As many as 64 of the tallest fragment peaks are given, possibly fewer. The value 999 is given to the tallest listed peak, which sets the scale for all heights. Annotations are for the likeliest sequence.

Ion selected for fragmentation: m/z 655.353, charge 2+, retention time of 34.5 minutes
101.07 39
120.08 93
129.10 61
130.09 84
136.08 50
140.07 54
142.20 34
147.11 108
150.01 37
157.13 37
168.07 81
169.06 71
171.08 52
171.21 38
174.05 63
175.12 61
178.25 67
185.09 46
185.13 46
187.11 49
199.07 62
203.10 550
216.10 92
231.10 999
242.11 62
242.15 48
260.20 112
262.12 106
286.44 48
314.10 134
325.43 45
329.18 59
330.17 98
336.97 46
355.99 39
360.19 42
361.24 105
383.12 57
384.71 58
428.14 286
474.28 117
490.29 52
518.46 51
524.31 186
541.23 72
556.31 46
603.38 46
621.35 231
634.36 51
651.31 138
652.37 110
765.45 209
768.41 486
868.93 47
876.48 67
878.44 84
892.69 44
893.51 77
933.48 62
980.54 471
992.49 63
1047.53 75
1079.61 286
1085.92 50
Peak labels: 231.10 [b2+]; 203.10 [a2+]; 980.54 [y8+]; 1079.61 [y9+]; 765.45 [y6+]; 524.31 [y4+]; 260.20 [y2+]; 652.37 [y5+]; 147.11 [y1+]; 361.24 [y3+]; 330.17 [b3+]; 216.10 [internal SQ]; 130.09 [y1-NH3+]; 893.51 [y7+]; 876.48 [y7-NH3+]; 129.10 [y1-H2O+]; 329.18 [internal SQL]; 634.36 [y5-H2O+]; 136.08 [imm Y]; 187.11 [internal VS]; 242.15 [internal QL]; 101.07 [imm Q]
Interpretation: TEVSQLQYTLK
P(correct): 99%
Theoretical neutral mass: 1308.6925 Da | Bond coverage: 9 of 10 | Stretches of unproven order: T1-E2

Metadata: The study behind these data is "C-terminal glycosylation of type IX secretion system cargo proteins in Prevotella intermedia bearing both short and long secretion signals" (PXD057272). Sample species: Prevotella intermedia ATCC 25611 = DSM 20706. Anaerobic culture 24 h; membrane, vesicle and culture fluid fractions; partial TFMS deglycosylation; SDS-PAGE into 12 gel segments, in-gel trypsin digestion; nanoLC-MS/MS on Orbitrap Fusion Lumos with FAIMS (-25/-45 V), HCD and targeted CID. The sample: strain: ATCC 25611; medium: brain-heart infusion and tryptic soy broth with hemin, vitamin K and cysteine; time: 24 h growth. Digested with trypsin. Source instrument: Orbitrap Fusion Lumos.